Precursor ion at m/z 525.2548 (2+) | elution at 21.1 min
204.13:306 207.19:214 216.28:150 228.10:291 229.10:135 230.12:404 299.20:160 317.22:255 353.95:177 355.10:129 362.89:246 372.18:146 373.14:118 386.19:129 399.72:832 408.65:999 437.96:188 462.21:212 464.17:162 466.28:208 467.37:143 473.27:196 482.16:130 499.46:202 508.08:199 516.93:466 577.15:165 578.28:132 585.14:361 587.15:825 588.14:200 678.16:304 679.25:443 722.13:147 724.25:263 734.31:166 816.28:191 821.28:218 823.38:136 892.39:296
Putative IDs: {"SFHTDLSSR": 0.99}
PTMs: none
Molecular formula: C44H68N14O16
Precursor error: +1.2 ppm
Bonds covered: 4 of 8
Protein match: Uncharacterized protein YbcI (ybcI, O34380)
Taxon: Bacillus subtilis
Matched peaks: 207.19 a2 | 353.95 b3-H2O | 372.18 b3 | 408.65 y7++ | 462.21 y4 | 473.27 b4 | 577.15 y5 | 678.16 y6

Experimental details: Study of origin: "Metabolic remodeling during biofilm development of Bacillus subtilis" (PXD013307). Taxonomy: Bacillus subtilis subsp. subtilis NCIB 3610 = ATCC 6051 = DSM 10. Sample details: strain: NCIB 3610; material: pellicle biofilm cells; time: 32 h. Proteolysis was carried out with trypsin. Fragmented by HCD. The fragment scans are low resolution (about ±0.5 m/z).